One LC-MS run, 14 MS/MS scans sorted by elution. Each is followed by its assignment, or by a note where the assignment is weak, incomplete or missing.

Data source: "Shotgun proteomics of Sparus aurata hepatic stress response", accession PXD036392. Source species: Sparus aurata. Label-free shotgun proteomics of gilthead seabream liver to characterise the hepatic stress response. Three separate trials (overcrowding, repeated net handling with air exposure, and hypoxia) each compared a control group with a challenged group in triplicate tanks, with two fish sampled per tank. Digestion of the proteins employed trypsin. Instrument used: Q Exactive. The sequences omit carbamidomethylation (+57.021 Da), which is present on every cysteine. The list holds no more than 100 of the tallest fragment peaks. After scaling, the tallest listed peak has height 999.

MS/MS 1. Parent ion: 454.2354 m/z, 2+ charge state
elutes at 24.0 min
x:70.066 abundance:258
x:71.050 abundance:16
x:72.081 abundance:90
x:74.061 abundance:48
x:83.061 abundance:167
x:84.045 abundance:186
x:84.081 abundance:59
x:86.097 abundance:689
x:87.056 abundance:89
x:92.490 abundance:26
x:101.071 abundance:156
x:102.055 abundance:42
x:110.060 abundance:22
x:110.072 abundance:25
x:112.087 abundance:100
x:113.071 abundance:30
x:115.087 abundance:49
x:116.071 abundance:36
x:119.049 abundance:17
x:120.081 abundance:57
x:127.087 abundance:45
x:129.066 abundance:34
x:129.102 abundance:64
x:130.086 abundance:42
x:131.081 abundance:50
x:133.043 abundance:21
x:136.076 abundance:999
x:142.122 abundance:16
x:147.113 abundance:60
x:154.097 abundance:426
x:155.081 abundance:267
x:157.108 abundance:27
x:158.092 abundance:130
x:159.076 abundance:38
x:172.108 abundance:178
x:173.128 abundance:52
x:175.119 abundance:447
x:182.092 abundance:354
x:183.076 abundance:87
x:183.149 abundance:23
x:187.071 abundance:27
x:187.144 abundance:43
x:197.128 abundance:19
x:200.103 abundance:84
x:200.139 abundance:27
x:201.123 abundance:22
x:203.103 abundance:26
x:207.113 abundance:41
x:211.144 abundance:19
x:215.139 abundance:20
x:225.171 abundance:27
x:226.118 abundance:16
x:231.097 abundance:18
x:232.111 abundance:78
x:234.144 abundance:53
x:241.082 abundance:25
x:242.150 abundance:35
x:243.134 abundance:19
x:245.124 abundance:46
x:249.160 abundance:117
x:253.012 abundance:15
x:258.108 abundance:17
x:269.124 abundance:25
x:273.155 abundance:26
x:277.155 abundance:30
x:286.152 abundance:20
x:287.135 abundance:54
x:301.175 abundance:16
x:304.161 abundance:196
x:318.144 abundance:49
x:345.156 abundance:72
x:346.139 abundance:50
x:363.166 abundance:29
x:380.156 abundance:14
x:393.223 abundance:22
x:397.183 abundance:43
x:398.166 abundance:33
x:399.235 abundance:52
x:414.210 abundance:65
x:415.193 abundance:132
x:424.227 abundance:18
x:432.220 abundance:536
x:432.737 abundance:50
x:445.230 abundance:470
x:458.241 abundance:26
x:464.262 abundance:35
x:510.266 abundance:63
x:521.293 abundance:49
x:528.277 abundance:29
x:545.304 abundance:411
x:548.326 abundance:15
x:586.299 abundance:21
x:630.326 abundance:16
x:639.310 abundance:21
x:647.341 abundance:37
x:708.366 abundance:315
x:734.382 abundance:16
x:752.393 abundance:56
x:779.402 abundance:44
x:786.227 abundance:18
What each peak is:
immonium Y 136.08
immonium L/I 86.10
y3 432.22
p-H2O²⁺ 445.23
y1 175.12
y4 545.30
b2-H2O 182.09
y5 708.37
y2 304.16
immonium E-H2O 84.05
a2 172.11
a1 101.07
y3-NH3 415.19
y1-NH3 158.09
YL-CO internal 249.16
immonium R-NH3 112.09
b2-NH3 183.08
b2 200.10
b3-H2O 345.16
y3-H2O 414.21
y2-NH3 287.14
b3-NH3 346.14
y6 779.40
immonium E 102.06
LQ internal 242.15
YL internal 277.16
b3 363.17
y4-NH3 528.28
y1-H2O 157.11
y4²⁺ 273.16
b4-H2O 458.24
b5-H2O 586.30
y2-H2O 286.15
QE internal 258.11
Match: QAYLQER
Match confidence: 0.99

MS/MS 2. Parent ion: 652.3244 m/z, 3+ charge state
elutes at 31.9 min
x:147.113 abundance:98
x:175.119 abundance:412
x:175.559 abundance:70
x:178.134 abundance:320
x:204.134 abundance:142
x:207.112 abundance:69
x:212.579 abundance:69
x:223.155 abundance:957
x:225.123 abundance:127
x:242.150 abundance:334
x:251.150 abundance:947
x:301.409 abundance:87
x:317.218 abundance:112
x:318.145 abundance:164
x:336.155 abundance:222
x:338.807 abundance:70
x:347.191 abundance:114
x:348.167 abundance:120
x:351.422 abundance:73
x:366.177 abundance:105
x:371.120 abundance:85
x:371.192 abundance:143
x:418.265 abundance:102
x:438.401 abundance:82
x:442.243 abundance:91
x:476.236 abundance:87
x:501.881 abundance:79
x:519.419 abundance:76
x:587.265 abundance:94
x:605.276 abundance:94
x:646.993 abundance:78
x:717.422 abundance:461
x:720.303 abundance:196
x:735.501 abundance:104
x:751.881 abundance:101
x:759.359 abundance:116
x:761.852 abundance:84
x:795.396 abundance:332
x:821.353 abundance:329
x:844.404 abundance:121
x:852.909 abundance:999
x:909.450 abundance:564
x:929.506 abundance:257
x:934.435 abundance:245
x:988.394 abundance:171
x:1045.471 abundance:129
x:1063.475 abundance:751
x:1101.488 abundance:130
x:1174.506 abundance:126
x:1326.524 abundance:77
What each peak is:
y15²⁺ 852.91
a2 223.16
b2 251.15
y16²⁺ 909.45
y6 717.42
y1 175.12
y14²⁺ 795.40
y8 929.51
y15-NH3²⁺ 844.40
b3-H2O 348.17
b3 366.18
y13²⁺ 751.88
Match: HLDSSSNERPDISTIQR
Match confidence: 0.90
Probably mixed in: IQELTDEEAEK [z=2] - y1 147.11, b2 242.15, y3 347.19, b3 371.19, y4 476.24, y5 605.28, y6 720.30, y7 821.35, y8 934.44, y9 1063.48

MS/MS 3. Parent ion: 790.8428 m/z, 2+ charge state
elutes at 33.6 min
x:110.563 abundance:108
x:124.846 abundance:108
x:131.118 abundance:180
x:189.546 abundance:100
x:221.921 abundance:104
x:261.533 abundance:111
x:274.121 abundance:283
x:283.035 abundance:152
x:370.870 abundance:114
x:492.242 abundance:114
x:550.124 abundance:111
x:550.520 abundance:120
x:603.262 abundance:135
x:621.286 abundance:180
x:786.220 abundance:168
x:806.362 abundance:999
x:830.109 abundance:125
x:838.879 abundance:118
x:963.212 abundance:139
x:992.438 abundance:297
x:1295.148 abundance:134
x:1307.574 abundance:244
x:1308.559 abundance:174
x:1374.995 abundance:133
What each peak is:
y7 806.36
y8 992.44
b2 274.12
y11 1307.57
y5 621.29
y4 492.24
Match: ICNSNWGQEESTR
Match confidence: 0.90

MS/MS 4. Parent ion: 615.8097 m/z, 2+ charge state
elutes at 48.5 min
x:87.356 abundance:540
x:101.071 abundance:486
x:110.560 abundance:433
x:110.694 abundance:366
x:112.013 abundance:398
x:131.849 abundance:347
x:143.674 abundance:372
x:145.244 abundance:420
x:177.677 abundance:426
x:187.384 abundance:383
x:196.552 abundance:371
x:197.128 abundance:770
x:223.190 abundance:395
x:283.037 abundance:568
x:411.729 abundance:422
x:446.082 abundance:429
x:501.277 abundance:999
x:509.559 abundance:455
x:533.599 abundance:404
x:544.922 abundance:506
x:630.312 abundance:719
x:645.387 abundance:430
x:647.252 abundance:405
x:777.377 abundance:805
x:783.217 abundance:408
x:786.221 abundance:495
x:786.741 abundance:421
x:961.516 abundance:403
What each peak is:
y5 501.28
y7 777.38
y6 630.31
a2 101.07
Match: GAEPVFEPATGR
Match confidence: 0.90

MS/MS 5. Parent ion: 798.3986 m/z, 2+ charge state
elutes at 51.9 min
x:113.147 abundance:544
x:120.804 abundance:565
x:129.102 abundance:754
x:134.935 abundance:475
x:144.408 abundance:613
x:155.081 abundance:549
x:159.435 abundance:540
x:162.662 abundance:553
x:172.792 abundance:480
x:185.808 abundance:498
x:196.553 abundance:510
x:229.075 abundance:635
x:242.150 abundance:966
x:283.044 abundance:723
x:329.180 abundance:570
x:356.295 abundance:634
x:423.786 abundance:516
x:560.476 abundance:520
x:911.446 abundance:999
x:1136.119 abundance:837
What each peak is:
y9 911.45
b2 242.15
y1-H2O 129.10
b3 329.18
Match: LQSLDQGSAEYGVTK
Match confidence: 0.60
Next best: none of these (0.40)

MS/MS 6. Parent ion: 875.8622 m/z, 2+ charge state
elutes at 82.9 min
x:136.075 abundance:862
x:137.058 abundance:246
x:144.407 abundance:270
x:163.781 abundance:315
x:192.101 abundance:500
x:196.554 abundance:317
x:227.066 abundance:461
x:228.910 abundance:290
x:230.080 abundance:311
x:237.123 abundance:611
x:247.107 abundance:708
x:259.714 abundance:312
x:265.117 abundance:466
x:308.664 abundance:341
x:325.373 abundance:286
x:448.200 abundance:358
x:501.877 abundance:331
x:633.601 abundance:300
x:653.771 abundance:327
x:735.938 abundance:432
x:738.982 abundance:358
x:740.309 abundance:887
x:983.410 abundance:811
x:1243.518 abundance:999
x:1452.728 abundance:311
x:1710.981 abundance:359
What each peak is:
y10 1243.52
y6 740.31
immonium Y 136.08
y8 983.41
b2-H2O 247.11
a2 237.12
b2 265.12
y4 448.20
Match: YTENPYGWYEEGDK
Match confidence: 0.90

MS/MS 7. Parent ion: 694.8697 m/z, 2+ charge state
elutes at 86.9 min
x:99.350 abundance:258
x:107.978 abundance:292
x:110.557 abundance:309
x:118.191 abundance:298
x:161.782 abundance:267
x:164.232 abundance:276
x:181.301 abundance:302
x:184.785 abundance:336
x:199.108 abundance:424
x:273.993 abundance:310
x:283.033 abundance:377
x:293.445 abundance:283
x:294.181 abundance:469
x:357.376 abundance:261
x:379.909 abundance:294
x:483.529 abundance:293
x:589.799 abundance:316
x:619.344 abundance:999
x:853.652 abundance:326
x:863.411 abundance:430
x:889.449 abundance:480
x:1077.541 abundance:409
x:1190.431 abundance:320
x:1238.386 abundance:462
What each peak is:
y5 619.34
y2 294.18
y7 863.41
y9 1077.54
Match: ITPTIEDPEVFK
Match confidence: 0.90

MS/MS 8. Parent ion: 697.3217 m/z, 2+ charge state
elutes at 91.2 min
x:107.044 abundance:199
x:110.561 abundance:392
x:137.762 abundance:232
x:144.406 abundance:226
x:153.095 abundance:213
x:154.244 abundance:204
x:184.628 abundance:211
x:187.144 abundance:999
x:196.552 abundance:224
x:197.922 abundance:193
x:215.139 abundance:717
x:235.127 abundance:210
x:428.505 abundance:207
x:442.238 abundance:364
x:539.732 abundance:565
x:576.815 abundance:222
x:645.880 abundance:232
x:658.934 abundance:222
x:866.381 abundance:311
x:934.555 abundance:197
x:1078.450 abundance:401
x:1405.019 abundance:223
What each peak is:
a2 187.14
b2 215.14
y8²⁺ 539.73
y8 1078.45
y6 866.38
Match: TLTPDQDDFWR
Match confidence: 0.90

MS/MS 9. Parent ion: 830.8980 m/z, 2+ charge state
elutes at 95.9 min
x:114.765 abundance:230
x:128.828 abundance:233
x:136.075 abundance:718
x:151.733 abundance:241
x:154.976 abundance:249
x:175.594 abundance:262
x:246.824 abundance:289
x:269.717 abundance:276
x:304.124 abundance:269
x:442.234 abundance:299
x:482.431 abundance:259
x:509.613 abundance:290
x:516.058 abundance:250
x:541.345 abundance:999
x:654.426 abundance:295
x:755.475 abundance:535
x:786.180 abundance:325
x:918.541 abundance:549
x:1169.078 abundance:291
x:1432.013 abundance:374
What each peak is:
y5 541.35
immonium Y 136.08
y8 918.54
y7 755.48
y6 654.43
Match: STYEDM[+15.9949]YTLPVGIR
Match confidence: 0.90

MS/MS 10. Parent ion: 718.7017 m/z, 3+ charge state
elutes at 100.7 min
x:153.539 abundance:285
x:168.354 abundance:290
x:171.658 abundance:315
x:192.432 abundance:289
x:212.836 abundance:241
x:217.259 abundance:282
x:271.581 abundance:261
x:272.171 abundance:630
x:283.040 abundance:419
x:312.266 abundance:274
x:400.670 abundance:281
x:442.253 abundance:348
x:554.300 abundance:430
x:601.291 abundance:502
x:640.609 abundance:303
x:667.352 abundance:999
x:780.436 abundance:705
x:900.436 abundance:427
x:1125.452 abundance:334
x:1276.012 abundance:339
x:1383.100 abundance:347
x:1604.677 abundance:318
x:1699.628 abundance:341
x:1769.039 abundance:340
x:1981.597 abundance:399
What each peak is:
b7 667.35
b8 780.44
y2 272.17
y5 601.29
b12²⁺ 554.30
y8 900.44
Match: RVAPGADLVGNGFDALAEEPR
Match confidence: 0.90

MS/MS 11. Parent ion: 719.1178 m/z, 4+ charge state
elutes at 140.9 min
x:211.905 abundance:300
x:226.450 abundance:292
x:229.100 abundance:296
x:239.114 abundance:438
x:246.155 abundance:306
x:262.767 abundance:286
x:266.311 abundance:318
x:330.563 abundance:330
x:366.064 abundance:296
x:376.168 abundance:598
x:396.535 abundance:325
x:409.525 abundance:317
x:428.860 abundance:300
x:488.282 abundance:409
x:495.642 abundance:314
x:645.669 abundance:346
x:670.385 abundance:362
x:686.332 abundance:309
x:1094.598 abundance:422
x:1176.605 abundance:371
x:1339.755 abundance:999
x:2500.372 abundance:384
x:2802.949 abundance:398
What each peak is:
y12 1339.76
PMF internal 376.17
b2 239.11
y4 488.28
y12²⁺ 670.39
y2 246.16
Match: THQYDTNVSPMFIPGKIEEVVLEAR
Match confidence: 0.60
Next best: none of these (0.40)

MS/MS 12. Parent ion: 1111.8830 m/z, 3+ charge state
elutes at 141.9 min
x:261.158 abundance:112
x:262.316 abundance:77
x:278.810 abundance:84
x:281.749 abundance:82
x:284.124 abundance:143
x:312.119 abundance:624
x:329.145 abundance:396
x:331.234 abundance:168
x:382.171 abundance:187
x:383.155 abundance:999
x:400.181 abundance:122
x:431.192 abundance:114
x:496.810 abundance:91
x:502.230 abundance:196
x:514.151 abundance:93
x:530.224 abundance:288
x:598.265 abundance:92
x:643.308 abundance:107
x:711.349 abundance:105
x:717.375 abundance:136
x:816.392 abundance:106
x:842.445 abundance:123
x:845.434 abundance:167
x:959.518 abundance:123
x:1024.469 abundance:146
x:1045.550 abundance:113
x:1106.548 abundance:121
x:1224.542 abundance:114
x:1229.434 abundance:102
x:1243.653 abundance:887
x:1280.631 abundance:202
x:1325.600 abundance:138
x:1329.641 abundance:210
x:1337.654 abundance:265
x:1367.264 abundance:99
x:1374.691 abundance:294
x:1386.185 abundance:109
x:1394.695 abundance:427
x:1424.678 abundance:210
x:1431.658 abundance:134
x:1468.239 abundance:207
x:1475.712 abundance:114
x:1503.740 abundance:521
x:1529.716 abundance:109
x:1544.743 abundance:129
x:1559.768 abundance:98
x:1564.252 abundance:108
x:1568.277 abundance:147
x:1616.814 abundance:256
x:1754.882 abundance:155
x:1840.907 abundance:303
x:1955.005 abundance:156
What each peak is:
b4-NH3 383.16
y12 1243.65
b3-NH3 312.12
y14 1503.74
b3 329.15
y17 1840.91
y13 1374.69
b5-NH3 530.22
b24²⁺ 1337.65
y15 1616.81
y23²⁺ 1280.63
b4-H2O 382.17
y3 331.23
y8 845.43
y7 717.38
b4 400.18
b13-H2O 1475.71
y10 1045.55
FL internal 261.16
b6-NH3 643.31
Match: QAEAFLNSQEYVLSHIEMPTSLQGAEEAIK
Match confidence: 0.90

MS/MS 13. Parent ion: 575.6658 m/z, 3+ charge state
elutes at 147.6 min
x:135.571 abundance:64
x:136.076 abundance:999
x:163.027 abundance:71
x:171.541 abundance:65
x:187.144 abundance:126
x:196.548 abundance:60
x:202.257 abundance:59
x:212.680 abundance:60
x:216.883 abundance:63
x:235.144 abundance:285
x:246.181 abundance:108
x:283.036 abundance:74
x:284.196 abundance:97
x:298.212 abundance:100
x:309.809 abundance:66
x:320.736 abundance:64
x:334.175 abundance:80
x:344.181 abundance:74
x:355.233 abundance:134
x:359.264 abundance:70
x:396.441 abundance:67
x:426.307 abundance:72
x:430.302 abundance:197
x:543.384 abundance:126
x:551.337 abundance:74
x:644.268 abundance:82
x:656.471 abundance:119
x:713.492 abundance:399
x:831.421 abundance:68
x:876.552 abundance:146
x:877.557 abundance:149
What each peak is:
immonium Y 136.08
y7 713.49
a2 235.14
y4 430.30
y8 isotope 877.56
y8 876.55
GLLA internal 355.23
y5 543.38
y6 656.47
y2 246.18
LLA internal 298.21
GLL internal 284.20
YGL internal 334.18
y11-H2O²⁺ 551.34
TLE internal 344.18
y3 359.26
b8-H2O 831.42
Match: VYTLEATAYGLLALVK
Match confidence: 0.90

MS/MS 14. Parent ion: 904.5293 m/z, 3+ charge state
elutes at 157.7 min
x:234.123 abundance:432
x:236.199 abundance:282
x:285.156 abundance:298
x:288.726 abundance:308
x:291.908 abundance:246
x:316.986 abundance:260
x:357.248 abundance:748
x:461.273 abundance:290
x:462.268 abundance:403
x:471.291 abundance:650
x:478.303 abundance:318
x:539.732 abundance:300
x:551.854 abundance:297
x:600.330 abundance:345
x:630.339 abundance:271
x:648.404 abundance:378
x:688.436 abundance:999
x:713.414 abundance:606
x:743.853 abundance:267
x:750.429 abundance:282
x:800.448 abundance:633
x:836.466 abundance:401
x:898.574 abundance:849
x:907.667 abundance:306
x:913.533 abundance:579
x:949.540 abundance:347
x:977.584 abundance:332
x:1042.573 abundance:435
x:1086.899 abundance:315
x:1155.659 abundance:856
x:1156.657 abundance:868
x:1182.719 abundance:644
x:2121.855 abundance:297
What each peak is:
y10 isotope 1156.66
y10 1155.66
y3 357.25
y4 471.29
y7 800.45
y6 713.41
y8 913.53
y9 1042.57
a2 234.12
PPGPI internal 462.27
b8 836.47
b9 949.54
y5 600.33
PGPII internal 478.30
LGN internal 285.16
Match: NFPPGPIILPILGNILELSLENPLK
Match confidence: 0.90